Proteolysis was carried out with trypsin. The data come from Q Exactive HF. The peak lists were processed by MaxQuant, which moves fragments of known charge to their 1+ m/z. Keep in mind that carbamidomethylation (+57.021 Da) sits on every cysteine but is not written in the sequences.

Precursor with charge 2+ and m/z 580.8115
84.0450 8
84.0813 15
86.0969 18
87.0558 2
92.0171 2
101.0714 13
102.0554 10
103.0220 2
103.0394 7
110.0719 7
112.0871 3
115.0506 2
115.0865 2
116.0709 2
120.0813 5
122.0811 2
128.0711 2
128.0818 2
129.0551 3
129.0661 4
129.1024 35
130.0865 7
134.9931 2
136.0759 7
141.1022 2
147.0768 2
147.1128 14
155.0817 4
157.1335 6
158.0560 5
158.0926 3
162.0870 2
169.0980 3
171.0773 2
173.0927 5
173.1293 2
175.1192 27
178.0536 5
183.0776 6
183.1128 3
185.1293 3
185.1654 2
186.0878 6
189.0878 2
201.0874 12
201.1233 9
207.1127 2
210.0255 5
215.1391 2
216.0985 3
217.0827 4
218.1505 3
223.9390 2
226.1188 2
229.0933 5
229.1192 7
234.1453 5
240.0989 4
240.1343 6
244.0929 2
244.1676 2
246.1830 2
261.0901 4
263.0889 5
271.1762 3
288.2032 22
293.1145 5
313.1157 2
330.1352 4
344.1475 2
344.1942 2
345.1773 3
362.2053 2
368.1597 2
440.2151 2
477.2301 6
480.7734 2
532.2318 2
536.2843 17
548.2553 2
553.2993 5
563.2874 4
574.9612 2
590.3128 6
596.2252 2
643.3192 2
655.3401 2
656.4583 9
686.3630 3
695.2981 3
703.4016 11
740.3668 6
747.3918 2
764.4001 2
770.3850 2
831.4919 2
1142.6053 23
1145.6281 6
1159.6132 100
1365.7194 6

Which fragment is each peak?
147.1128 [y1], 234.1453 [y2], 362.2053 [y3], 477.2301 [y4], 590.3128 [y5], 703.4016 [y6], 831.4919 [y7], 480.7734 [y8++], 201.0874 [b2], 330.1352 [b3], 129.1024 [y1-H2O], 130.0865 [y1-NH3], 344.1942 [y3-H2O], 345.1773 [y3-NH3], 686.3630 [y6-NH3], 183.0776 [b2-H2O], 440.2151 [b4-H2O], 553.2993 [b5-H2O], 102.0554 [a1], 173.0927 [a2], 84.0450 [imm(E-H2O)], 84.0813 [imm(K-NH3)], 86.0969 [imm(L/I)], 101.0714 [imm(Q)]

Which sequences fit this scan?
EAEKLIDQSK, very strong

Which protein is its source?
T-complex protein 1 subunit beta (CCT2, P39076, Saccharomyces cerevisiae), residues 105 to 114.